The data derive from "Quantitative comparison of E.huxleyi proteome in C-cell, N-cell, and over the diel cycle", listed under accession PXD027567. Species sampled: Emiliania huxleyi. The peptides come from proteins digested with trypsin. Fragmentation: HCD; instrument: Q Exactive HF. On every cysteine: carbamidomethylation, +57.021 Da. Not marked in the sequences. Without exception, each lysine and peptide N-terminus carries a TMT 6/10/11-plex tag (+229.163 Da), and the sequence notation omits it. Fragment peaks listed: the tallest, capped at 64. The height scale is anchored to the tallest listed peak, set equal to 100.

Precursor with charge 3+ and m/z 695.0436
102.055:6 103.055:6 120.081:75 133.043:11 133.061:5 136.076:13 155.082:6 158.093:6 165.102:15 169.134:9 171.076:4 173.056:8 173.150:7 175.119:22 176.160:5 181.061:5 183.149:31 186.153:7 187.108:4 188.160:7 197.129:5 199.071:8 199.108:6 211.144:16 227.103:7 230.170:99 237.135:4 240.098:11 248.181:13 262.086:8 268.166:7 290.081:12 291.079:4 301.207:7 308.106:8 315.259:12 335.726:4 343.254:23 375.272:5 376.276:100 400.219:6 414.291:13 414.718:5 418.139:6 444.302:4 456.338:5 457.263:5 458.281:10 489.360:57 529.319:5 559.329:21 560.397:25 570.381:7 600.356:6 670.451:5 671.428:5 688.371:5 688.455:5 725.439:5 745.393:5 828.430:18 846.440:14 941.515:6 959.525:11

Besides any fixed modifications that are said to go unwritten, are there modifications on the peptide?
No.

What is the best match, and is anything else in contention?
LTDEGTLFCEQALK
Certainty: secure

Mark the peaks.
- 376.276: y1+
- 489.360: y2+
- 560.397: y3+
- 688.455: y4+
- 343.254: b1+
- 444.302: b2+
- 559.329: b3+
- 688.371: b4+
- 745.393: b5+
- 846.440: b6+
- 959.525: b7+
- 671.428: y4-NH3+
- 828.430: b6-H2O+
- 941.515: b7-H2O+
- 315.259: a1+
- 262.086: int(CE-CO)
- 290.081: int(CE)
- 308.106: int(FC)
- 418.139: int(CEQ)
- 102.055: imm. E
- 120.081: imm. F
- 133.043: imm. C(cam)
- 230.170: intact tag